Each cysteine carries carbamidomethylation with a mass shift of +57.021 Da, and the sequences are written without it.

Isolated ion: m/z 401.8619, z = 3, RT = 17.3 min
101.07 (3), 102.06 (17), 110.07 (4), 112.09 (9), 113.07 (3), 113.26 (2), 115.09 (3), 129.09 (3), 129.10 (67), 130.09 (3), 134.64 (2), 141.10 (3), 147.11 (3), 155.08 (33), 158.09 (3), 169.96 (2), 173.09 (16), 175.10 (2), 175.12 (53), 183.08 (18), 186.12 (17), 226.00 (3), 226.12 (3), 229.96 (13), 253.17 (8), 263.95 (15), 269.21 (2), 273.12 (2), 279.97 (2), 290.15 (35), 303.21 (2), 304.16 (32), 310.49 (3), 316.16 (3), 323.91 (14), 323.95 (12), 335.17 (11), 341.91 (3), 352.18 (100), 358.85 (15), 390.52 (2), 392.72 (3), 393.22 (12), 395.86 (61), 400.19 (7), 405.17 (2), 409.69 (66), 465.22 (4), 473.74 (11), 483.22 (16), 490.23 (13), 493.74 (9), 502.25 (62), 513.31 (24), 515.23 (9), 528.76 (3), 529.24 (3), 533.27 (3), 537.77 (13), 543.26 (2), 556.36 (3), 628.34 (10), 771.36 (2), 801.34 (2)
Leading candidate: EAGKDGRGEER
Probability correct: 99%
Not ruled out: n/a
Mods: none; Monoisotopic mass: 1202.5640 Da; Precursor error: -0.1 ppm; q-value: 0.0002; Protein: Leiomodin-1 (LMOD1, P29536); Organism: Homo sapiens; Precursor neutral mass: 1202.564 Da
Ion assignments:
  102.06 a1+
  112.09 Imm-R-NH3
  158.09 y1-NH3+
  173.09 a2+
  175.12 y1+
  183.08 b2-H2O+
  186.12 internal GK
  304.16 y2+
  316.16 y8+++
  335.17 y9+++
  352.18 y6++
  358.85 y10+++
  395.86 parent-H2O+++
  400.19 internal GRGE
  409.69 y7++
  473.74 y8++
  483.22 b5-H2O+
  490.23 y4+
  493.74 y9-NH3++
  502.25 y9++
  515.23 b10++
  528.76 y10-H2O++
  537.77 y10++
  801.34 y7-NH3+

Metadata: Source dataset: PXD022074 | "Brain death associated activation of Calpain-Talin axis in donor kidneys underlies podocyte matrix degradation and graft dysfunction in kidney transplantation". Species sampled: Homo sapiens. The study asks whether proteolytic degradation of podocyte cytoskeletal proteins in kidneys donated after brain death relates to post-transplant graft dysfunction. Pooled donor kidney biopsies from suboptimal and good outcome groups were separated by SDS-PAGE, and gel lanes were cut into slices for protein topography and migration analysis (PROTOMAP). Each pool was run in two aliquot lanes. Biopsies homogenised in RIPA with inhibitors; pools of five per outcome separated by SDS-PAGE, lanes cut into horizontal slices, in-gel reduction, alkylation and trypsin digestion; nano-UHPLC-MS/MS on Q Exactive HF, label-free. The protease used was trypsin. Instrument: Q Exactive HF.